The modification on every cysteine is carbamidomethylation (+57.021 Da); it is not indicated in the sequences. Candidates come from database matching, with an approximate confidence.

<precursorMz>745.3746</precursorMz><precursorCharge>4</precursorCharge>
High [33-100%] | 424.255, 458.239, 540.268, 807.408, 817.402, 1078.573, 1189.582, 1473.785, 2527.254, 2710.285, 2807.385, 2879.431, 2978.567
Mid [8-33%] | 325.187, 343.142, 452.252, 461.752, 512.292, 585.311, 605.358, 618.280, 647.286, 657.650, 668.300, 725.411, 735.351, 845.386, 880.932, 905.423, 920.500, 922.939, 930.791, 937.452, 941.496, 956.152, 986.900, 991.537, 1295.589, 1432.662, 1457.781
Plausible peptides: {"VAD[-18.0106]ALTNAVAHVDDMPNALSALSDLHAHK": 0.20, "VADALTNAVAHVD[-18.0106]DMPNALSALSDLHAHK": 0.05, "VADALTNAVAHVDD[-18.0106]MPNALSALSDLHAHK": 0.05, "other": 0.70}
Precursor neutral mass: 2977.469 Da
Fragment matches (best match): [(424.255, "a_5"), (452.252, "b_5"), (605.358, "y_5"), (807.408, "y_7"), (920.500, "y_8"), (991.537, "y_9"), (1078.573, "y_10"), (1473.785, "y_14"), (2527.254, "y_24"), (2879.431, "y_28")]

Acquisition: Sample organism: Homo sapiens. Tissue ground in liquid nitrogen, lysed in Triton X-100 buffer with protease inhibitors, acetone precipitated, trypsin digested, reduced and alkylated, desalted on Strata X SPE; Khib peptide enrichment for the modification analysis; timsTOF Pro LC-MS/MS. The proteins underwent trypsin digestion. The instrument in this experiment was timsTOF Pro. Peaks come from MaxQuant's processed lists, in which most multiply charged fragments are given as 1+.